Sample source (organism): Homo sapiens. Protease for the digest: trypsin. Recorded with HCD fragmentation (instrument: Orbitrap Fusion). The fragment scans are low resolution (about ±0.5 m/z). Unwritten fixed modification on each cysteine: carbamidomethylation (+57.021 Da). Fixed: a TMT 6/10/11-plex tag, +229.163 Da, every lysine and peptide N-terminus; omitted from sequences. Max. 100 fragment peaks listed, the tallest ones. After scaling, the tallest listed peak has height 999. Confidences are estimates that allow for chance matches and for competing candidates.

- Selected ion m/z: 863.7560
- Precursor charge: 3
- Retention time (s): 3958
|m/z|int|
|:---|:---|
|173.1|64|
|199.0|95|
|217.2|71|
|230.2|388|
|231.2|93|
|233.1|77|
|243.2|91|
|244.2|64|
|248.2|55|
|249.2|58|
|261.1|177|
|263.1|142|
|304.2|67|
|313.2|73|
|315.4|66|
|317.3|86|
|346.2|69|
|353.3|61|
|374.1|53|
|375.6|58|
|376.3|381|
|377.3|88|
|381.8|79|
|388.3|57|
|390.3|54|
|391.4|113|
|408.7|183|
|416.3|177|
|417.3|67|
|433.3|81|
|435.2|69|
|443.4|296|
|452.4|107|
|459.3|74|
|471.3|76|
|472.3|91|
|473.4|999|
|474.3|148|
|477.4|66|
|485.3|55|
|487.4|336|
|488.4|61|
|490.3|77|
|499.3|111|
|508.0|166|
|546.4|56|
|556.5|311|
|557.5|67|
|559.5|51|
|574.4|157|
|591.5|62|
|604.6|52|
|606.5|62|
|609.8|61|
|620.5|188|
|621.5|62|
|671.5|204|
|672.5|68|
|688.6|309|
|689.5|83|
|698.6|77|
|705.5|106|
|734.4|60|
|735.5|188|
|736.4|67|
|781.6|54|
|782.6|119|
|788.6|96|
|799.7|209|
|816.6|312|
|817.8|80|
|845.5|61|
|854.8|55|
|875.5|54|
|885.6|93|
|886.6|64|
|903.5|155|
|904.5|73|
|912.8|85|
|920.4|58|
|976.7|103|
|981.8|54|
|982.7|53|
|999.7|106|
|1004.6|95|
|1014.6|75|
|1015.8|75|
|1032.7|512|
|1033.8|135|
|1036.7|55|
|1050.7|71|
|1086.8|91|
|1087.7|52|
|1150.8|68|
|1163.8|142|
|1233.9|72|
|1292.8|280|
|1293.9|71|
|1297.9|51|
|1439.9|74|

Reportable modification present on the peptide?
Yes, namely oxidation on M17.

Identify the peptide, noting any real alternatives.
SVASNQSEMEFSSLQDM[Oxidation]PK (0.99)

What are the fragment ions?
473.4: y(2)
1032.7: b(8)
376.3: y(1)
487.4: b(3)
816.6: b(6)
556.5: b(4)-H2O
688.6: b(5)
1292.8: b(10)
671.5: b(5)-NH3
735.5: y(4)
620.5: y(3)
416.3: b(2)
574.4: b(4)
903.5: b(7)
474.3: y(2) M+1
1163.8: b(9)
1033.8: b(8) M+1
452.4: b(7)²⁺
999.7: y(15)-H2O²⁺
976.7: y(6)
788.6: a(6)
1004.6: a(8)
885.6: b(7)-H2O
377.3: y(1) M+1
317.3: b(1)
689.5: b(5) M+1
1014.6: b(8)-H2O
459.3: a(3)
1439.9: b(11)
904.5: b(7) M+1
1293.9: b(10) M+1
1150.8: y(8)
672.5: b(5)-NH3 M+1
557.5: b(4)-H2O M+1
417.3: b(2) M+1
736.4: y(4) M+1
621.5: y(3) M+1
845.5: y(5)-H2O
488.4: b(3) M+1
546.4: a(4)
1297.9: y(9)

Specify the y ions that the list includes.
y1, y2, y3, y4, y6, y8 and y9.

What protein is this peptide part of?
Cell cycle and apoptosis regulator protein 2 (CCAR2, Q8N163), residues 675 to 693.

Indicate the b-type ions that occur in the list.
b1, b2, b3, b4, b5, b6, b7, b8, b9, b10 and b11.